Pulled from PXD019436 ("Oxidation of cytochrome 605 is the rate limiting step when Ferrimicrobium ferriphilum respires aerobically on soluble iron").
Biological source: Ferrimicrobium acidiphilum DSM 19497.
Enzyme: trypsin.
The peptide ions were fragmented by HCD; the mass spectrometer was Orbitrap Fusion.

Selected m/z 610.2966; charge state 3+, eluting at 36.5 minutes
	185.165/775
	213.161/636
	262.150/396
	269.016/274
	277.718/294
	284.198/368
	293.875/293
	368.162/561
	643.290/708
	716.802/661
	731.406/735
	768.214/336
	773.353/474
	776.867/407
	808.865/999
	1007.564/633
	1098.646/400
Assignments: 262.150 y2+ | 643.290 y11++ | 716.802 y12++ | 773.353 y13++ | 808.865 y14++ | 213.161 b2+ | 284.198 b3+ | 776.867 y14-CH4SO++ | 185.165 a2+
Candidate peptides:
#1 LVALM(+15.99)DELDDLAHDSR - 0.90
Mods: oxidation on M5; Chemical formula: C76H125N21O29S; Explained intensity: 61%; Bonds covered: 5 of 15; Protein match: DNA repair protein RecN (recN, A0A0D8FYB3); Protein's organism: Ferrimicrobium acidiphilum; Order taken from the database: L1-V2, D6-D14, S15-R16